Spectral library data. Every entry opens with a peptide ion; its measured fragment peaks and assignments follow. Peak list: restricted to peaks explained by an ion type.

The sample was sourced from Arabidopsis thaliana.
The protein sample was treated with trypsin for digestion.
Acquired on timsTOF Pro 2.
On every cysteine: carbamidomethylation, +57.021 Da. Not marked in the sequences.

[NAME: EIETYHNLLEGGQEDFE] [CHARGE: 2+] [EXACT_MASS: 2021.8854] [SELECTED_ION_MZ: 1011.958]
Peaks
295.130 (rel. int. 19) [y2]
372.179 (rel. int. 15) [b3]
410.160 (rel. int. 13) [y3]
539.197 (rel. int. 32) [y4]
724.281 (rel. int. 25) [y6]
755.325 (rel. int. 16) [b6-H2O]
781.300 (rel. int. 100) [y7]
892.332 (rel. int. 30) [y8-H2O]
910.330 (rel. int. 22) [y8]
938.930 (rel. int. 17) [y16-NH3²⁺]
982.451 (rel. int. 12) [b8-H2O]
1000.487 (rel. int. 33) [b8]
1113.556 (rel. int. 100) [b9]
1242.586 (rel. int. 53) [b10]
1271.629 (rel. int. 12) [a11]
1299.633 (rel. int. 16) [b11]
1387.612 (rel. int. 19) [y12]
1466.687 (rel. int. 16) [b13-H2O]
1484.702 (rel. int. 19) [b13]
1728.774 (rel. int. 75) [b15]
//
Estimated probability: 0.99